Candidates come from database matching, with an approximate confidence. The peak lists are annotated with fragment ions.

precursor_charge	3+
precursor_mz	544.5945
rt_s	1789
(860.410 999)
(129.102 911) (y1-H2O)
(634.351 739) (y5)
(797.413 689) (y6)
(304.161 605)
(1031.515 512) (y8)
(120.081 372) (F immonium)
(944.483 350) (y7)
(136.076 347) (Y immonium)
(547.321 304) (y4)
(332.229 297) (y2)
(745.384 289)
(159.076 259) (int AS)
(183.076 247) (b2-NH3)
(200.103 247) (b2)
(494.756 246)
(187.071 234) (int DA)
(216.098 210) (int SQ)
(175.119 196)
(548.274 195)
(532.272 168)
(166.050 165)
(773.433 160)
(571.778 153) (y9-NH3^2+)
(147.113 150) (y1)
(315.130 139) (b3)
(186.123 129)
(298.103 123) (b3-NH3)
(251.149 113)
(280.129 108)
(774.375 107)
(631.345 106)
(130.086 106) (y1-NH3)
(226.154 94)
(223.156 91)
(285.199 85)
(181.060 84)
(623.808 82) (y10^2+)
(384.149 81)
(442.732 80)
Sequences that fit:
  AQDASQSFYSSQK[Carbamidomethyl]K 90%
Mods: carbamidomethylation on K13
Molecular formula: C69H106N20O26
Theoretical neutral mass: 1630.7587 Da
Mass error: +1.8 ppm
Bond coverage: 10 of 13
Protein match: HSP90B (MEDL_30224, A0A8S3SEB5)
Position in protein: 333-346
Protein's organism: Mytilus edulis
Neutral mass: 1630.762 Da

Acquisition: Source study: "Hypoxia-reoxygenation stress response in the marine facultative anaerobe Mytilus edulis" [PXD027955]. Taxon: Mytilus edulis. Conditions of this sample: material: digestive gland mitochondria; extract: phosphoprotein enrichment; treatment: hypoxia-reoxygenation (10 min anoxia, 15 min reoxygenation). Cleavage enzyme: trypsin. Instrument for these spectra: Q Exactive.